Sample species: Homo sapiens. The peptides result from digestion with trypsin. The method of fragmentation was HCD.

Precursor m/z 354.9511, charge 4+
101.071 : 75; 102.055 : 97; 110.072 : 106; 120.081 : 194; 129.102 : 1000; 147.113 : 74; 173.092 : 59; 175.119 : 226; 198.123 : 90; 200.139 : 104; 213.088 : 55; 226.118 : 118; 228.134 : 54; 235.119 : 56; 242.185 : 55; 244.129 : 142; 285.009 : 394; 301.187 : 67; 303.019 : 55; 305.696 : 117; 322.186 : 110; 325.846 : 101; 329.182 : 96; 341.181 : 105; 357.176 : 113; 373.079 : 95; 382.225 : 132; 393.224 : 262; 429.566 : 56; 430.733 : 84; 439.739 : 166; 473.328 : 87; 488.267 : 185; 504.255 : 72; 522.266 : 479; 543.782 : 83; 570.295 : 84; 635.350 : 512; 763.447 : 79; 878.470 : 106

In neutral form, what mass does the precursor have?
1415.775 Da = 4 × (m/z − 1.00728).

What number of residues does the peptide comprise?
The peptide has 12 residues.

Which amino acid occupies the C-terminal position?
Arginine, symbol R.

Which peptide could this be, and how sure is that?
IKAEPDKIEAFR, 99%

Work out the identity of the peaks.
* 102.055 = immonium E
* 120.081 = immonium F
* 175.119 = y(1)
* 200.139 = int. KA
* 213.088 = int. PD
* 242.185 = b(2)
* 244.129 = int. DK
* 322.186 = y(2)
* 325.846 = y(8)^3+
* 329.182 = int. KAE
* 341.181 = int. PDK
* 382.225 = y(6)^2+
* 393.224 = y(3)
* 430.733 = y(7)-H2O^2+
* 439.739 = y(7)^2+
* 488.267 = y(8)^2+
* 504.255 = y(4)-H2O
* 522.266 = y(4)
* 543.782 = y(9)-H2O^2+
* 635.350 = y(5)
* 763.447 = y(6)
* 878.470 = y(7)

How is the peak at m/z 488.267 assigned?
m/z 488.267, ion y(8)^2+, the last 8 residues (PDKIEAFR), charge 2+.